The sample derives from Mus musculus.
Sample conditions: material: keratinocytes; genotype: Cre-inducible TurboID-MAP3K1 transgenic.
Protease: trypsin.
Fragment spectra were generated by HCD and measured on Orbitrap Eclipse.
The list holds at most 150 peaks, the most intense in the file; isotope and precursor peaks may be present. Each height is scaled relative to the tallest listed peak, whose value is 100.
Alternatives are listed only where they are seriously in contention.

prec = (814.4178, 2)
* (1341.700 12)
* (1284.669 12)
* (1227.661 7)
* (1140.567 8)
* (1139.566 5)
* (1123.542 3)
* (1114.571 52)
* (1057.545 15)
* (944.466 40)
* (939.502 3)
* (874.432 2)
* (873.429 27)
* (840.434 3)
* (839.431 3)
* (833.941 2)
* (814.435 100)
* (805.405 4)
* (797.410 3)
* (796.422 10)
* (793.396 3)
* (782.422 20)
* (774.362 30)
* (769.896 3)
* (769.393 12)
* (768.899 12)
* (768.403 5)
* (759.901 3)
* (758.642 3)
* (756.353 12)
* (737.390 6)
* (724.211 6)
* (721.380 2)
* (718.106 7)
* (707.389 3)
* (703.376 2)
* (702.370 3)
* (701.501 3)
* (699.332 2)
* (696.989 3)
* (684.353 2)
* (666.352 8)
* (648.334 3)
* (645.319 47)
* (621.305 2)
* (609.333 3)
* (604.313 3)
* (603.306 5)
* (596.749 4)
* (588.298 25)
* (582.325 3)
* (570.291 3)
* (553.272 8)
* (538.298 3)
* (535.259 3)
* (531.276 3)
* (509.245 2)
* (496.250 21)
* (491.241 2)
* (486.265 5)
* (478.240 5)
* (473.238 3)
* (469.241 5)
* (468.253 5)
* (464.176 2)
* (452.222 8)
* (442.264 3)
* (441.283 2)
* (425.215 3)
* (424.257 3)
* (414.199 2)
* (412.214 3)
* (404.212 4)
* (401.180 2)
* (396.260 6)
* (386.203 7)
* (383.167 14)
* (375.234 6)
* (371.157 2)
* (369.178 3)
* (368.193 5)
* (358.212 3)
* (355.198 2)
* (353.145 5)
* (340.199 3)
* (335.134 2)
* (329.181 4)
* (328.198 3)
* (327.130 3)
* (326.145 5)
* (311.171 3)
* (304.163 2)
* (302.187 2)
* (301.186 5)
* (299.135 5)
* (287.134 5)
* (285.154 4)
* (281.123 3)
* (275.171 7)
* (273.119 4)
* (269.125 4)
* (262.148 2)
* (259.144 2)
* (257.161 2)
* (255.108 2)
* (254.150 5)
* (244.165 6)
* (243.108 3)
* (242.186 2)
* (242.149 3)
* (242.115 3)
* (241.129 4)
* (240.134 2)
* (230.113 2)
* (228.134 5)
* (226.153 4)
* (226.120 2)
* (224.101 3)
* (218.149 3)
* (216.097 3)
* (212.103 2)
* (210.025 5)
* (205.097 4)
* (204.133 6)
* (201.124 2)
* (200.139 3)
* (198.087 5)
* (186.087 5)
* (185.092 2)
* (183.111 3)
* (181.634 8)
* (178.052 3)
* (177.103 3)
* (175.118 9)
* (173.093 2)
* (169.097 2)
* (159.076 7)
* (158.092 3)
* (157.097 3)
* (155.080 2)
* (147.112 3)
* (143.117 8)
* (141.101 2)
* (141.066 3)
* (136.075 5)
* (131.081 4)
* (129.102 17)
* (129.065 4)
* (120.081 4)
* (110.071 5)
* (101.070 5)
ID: GAGTGGLGLAVEGPSE(cam)AK
Reliability: likely, 70%
Alternatives: anything else (unlikely, 30%)
Observed mass: 1626.821 Da
Fragment ions: 147.11 [y1 +K], 218.15 [y2 +A], 404.21 [y3 +E(cam)], 491.24 [y4 +S], 588.30 [y5 +P], 645.32 [y6 +G], 774.36 [y7 +E], 873.43 [y8 +V], 944.47 [y9 +A], 1057.55 [y10 +L], 1114.57 [y11 +G], 1227.66 [y12 +L], 1284.67 [y13 +G], 1341.70 [y14 +G], 129.07 [b2 +GA], 186.09 [b3 +G], 287.13 [b4 +T], 401.18 [b6 +GG], 129.10 [y1-H2O], 200.14 [y2-H2O], 201.12 [y2-NH3], 386.20 [y3-H2O], 473.24 [y4-H2O], 570.29 [y5-H2O], 756.35 [y7-H2O], 269.13 [b4-H2O], 326.15 [b5-H2O], 383.17 [b6-H2O], 496.25 [b7-H2O], 553.27 [b8-H2O], 666.35 [b9-H2O], 737.39 [b10-H2O], 101.07 [a2], 158.09 [a3], 805.41 [precursor-H2O++], 131.08 [internal GT-CO], 141.07 [internal GT-H2O], 155.08 [internal GP], 157.10 [internal PS-CO], 159.08 [internal GT], 185.09 [internal PS], 198.09 [internal GTG-H2O], 212.10 [internal AGT-H2O], 216.10 [internal GTG], 224.10 [internal GPS-H2O], 228.13 [internal GGL], 230.11 [internal AGT], 242.12 [internal GPS], 242.15 [internal GLA], 273.12 [internal GTGG], 285.15 [internal GGLG], 329.18 [internal TGGL], 353.15 [internal PSE(cam)-H2O], 371.16 [internal PSE(cam)], 874.43 [y8 iso1]